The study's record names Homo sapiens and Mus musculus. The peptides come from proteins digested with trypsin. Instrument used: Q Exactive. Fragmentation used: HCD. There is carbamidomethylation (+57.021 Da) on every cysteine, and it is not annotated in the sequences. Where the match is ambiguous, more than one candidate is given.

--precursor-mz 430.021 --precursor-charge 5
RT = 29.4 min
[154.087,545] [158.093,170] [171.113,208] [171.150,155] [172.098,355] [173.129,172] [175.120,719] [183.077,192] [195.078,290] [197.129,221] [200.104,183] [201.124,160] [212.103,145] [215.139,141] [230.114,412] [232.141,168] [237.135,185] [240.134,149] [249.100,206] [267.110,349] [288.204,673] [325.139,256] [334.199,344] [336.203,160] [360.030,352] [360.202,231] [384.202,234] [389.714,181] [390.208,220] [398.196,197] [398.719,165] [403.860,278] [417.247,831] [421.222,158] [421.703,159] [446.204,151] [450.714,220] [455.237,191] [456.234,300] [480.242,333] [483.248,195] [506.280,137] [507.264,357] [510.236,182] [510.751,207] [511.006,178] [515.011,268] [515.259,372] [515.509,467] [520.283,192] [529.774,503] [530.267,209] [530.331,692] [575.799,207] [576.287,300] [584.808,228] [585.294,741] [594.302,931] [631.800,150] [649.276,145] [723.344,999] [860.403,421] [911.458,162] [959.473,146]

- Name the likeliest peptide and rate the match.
  AQEHRDLEQKDEHLELR
Match confidence: 0.99

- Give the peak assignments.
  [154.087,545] [unassigned] [158.093,170] [y1-NH3] [171.113,208] [unassigned] [171.150,155] [unassigned] [172.098,355] [unassigned] [173.129,172] [unassigned] [175.120,719] [y1] [183.077,192] [b2-NH3] [195.078,290] [unassigned] [197.129,221] [unassigned] [200.104,183] [b2] [201.124,160] [unassigned] [212.103,145] [unassigned] [215.139,141] [unassigned] [230.114,412] [unassigned] [232.141,168] [unassigned] [237.135,185] [unassigned] [240.134,149] [unassigned] [249.100,206] [unassigned] [267.110,349] [unassigned] [288.204,673] [y2] [325.139,256] [unassigned] [334.199,344] [y5^2] [336.203,160] [unassigned] [360.030,352] [unassigned] [360.202,231] [unassigned] [384.202,234] [unassigned] [389.714,181] [y6-H2O^2] [390.208,220] [y6-NH3^2] [398.196,197] [unassigned] [398.719,165] [y6^2] [403.860,278] [unassigned] [417.247,831] [y3] [421.222,158] [unassigned] [421.703,159] [unassigned] [446.204,151] [unassigned] [450.714,220] [unassigned] [455.237,191] [unassigned] [456.234,300] [y7^2] [480.242,333] [unassigned] [483.248,195] [unassigned] [506.280,137] [unassigned] [507.264,357] [unassigned] [510.236,182] [int. KDEH] [510.751,207] [unassigned] [511.006,178] [unassigned] [515.011,268] [unassigned] [515.259,372] [unassigned] [515.509,467] [unassigned] [520.283,192] [y8^2] [529.774,503] [unassigned] [530.267,209] [unassigned] [530.331,692] [y4] [575.799,207] [y9-NH3^2] [576.287,300] [unassigned] [584.808,228] [unassigned] [585.294,741] [unassigned] [594.302,931] [unassigned] [631.800,150] [unassigned] [649.276,145] [unassigned] [723.344,999] [unassigned] [860.403,421] [unassigned] [911.458,162] [y7] [959.473,146] [unassigned]